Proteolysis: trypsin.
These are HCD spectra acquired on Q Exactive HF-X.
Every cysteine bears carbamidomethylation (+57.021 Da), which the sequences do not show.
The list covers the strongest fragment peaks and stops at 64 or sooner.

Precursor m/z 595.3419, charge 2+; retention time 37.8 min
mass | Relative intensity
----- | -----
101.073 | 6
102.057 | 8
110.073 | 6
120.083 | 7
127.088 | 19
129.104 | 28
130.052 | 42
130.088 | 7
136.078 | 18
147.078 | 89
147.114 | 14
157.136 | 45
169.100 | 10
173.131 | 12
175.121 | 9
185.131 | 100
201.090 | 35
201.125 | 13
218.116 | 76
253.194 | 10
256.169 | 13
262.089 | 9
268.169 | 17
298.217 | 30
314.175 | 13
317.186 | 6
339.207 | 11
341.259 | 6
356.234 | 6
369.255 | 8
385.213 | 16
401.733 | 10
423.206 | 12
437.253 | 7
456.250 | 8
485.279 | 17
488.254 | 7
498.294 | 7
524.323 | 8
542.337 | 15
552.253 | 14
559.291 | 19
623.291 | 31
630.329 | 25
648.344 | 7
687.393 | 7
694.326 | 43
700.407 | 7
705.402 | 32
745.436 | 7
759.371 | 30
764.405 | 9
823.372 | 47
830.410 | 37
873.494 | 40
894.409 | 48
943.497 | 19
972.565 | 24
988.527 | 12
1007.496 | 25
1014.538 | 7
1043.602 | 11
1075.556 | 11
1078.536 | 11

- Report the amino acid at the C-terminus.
  That is glutamine (Q).

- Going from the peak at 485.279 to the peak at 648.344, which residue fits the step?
  The peaks are 163.065 apart, matching tyrosine (Y) with residue mass 163.063.

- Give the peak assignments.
  * 147.078 = y1+ +Q
* 218.116 = y2+ +A
* 317.186 = y3+ +V
* 485.279 = y5+ +PA
* 648.344 = y6+ +Y
* 356.234 = b3+ +KQV
* 542.337 = b5+ +SV
* 705.402 = b6+ +Y
* 401.733 = b7++ +P
* 873.494 = b8+ +A
* 437.253 = b8++
* 972.565 = b9+ +V
* 1043.602 = b10+ +A
* 130.052 = y1-NH3+
* 201.090 = y2-NH3+
* 339.207 = b3-NH3+
* 524.323 = b5-H2O+
* 687.393 = b6-H2O+
* 268.169 = PAV internal
* 101.073 = immonium Q
* 136.078 = immonium Y

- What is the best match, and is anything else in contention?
  KQVSVYPAVAQ
Assignment confidence: 0.99
Also possible: none found
Apparently also in the isolation window: IALAEAAETM[+15.9949]R [z=2] - y1+ 175.121, b2+ 185.131, b3+ 298.217, b4+ 369.255, y3+ 423.206, y4+ 552.253, y5+ 623.291, y6+ 694.326, y7+ 823.372, y8+ 894.409, y9+ 1007.496, y10+ 1078.536